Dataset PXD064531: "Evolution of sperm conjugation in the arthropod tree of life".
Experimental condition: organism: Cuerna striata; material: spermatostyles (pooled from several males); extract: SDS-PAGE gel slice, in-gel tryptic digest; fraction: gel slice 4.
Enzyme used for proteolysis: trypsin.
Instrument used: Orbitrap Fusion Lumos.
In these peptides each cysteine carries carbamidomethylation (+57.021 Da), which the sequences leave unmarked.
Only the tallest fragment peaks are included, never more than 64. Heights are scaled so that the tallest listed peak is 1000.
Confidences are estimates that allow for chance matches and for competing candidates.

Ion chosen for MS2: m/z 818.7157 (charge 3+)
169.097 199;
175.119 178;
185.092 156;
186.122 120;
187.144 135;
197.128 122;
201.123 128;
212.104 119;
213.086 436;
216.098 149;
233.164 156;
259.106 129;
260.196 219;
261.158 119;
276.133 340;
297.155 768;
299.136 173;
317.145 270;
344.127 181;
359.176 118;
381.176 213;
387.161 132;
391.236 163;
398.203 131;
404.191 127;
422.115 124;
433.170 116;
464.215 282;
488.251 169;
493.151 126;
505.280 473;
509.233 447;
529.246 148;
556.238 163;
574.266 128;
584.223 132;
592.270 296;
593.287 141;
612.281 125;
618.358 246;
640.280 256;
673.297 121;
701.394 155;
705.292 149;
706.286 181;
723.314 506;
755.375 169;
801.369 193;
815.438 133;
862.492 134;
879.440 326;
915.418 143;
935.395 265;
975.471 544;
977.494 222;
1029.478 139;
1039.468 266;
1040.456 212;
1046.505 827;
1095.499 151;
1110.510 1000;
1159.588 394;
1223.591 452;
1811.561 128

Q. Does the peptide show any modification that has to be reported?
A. Yes, this peptide has oxidation on M16.

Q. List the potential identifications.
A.
1) TSQFQMPDPAQIACNM[+15.9949]INMLK (99%)

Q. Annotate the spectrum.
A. 1110.510 (y9+) | 1046.505 (y9-CH4SO+) | 297.155 (internal PAQ) | 975.471 (y8-CH4SO+) | 723.314 (b6+) | 505.280 (y4+) | 1223.591 (y10+) | 509.233 (internal PDPAQ) | 1159.588 (y10-CH4SO+) | 879.440 (y7+) | 592.270 (b5+) | 464.215 (b4+) | 317.145 (b3+) | 1039.468 (y8+) | 935.395 (b8+) | 618.358 (y5+) | 260.196 (y2+) | 381.176 (internal PDPA) | 706.286 (b6-NH3+) | 344.127 (internal MPD) | 299.136 (b3-H2O+) | 488.251 (y4-NH3+) | 391.236 (y3+) | 705.292 (b6-H2O+) | 815.438 (y7-CH4SO+) | 574.266 (b5-H2O+) | 404.191 (internal QFQ) | 493.151 (internal ACNM[+15.9949]) | 422.115 (internal CNM[+15.9949]) | 359.176 (internal INM)

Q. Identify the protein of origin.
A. Transmembrane protein 69 (g.29343, A0A1B6GF93, Cuerna arida), residues 77 to 97; number of other genes with the same peptide: 1.

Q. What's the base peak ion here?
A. m/z 1110.510 is y9+: the last 9 residues (ACNMINMLK), charge 1+.